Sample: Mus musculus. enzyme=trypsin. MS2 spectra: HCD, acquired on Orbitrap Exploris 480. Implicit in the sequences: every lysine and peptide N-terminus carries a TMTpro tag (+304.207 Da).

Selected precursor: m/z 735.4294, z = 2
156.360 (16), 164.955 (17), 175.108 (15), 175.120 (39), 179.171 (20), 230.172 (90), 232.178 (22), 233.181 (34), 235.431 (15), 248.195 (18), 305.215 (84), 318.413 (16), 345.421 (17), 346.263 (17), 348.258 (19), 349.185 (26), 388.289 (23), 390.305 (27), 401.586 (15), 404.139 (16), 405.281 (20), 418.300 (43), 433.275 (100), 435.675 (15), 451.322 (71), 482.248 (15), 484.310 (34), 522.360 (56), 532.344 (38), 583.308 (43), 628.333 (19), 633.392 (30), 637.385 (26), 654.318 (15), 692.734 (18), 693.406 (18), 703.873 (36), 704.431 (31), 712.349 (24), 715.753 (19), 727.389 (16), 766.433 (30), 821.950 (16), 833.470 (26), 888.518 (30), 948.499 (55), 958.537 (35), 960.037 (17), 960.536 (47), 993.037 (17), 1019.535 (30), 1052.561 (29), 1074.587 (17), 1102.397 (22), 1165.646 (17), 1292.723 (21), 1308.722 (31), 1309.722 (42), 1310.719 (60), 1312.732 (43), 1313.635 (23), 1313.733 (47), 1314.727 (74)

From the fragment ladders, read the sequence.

The neutral mass is 1468.844 Da for the 2+ precursor at m/z 735.4294.

With water plus a proton (19.018) as the starting point, the y ladder from the C-terminus reads:
y1 451.322: +432.304 = K(+304.21)
y2 522.360: +71.038 = A
y3 637.385: +115.025 = D
y4 766.433: +129.048 = E
y(n) 1052.561: +286.128 = unidentified residues
The last y ion falls 417.29 short of MH+, which corresponds to L/I with the terminal +304.21

Reading from the N-terminal end, the b series starts at a proton (1.007):
b1 418.300: +417.293 = L/I with the terminal +304.21
b2 532.344: +114.044 = N
b3 633.392: +101.048 = T
b4 704.431: +71.039 = A
b5 833.470: +129.039 = E
b6 948.499: +115.029 = D
b7 1019.535: +71.036 = A
The last b ion falls 432.31 short of MH+ minus water, which corresponds to K(+304.21)

With a calculated mass of 1468.838 Da, LNTAEDAK is the matched peptide. The mass differences alone cannot distinguish L from I.

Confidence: 0.99
Peak identities: 451.32 -> y1 | 522.36 -> y2 | 637.39 -> y3 | 766.43 -> y4 | 1052.56 -> y7 | 418.30 -> b1 | 532.34 -> b2 | 633.39 -> b3 | 704.43 -> b4 | 833.47 -> b5 | 948.50 -> b6 | 1019.54 -> b7 | 390.31 -> a1 | 305.22 -> cleaved tag